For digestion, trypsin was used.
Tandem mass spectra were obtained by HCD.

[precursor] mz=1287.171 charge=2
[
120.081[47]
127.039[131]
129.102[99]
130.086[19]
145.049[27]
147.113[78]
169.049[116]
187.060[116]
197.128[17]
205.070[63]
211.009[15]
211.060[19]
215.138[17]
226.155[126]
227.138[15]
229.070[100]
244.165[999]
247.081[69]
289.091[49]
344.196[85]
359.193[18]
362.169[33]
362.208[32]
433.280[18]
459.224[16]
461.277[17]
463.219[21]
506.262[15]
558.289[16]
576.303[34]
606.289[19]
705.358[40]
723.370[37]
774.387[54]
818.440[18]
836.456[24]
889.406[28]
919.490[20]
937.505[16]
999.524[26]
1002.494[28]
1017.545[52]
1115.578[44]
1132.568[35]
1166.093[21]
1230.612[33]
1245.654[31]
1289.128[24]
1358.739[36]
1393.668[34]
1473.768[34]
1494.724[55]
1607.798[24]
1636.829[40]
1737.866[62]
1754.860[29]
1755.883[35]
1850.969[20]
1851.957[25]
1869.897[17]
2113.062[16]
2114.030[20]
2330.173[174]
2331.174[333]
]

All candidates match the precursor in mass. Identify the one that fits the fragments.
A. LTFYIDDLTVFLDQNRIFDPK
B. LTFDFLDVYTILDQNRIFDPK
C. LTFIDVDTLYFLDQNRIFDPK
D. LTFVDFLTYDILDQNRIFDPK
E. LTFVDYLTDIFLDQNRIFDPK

(D)

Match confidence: 0.99
Peak identities: [(147.11, "y1"), (244.17, "y2"), (359.19, "y3"), (506.26, "y4"), (1017.55, "y8"), (1132.57, "y9"), (1245.65, "y10"), (1358.74, "y11"), (1473.77, "y12"), (1636.83, "y13"), (1737.87, "y14"), (1850.97, "y15"), (999.52, "y16^2+"), (2113.06, "y17"), (1230.61, "y20^2+"), (215.14, "b2"), (362.21, "b3"), (461.28, "b4"), (576.30, "b5"), (723.37, "b6"), (836.46, "b7"), (937.51, "b8"), (2330.17, "b19"), (129.10, "y1-18"), (130.09, "y1-17"), (226.16, "y2-18"), (227.14, "y2-17"), (197.13, "b2-18"), (344.20, "b3-18"), (558.29, "b5-18"), (705.36, "b6-18"), (818.44, "b7-18"), (919.49, "b8-18"), (433.28, "a4"), (362.17, "int. FVD"), (463.22, "int. TFVD"), (120.08, "imm F"), (2331.17, "b19 iso1")]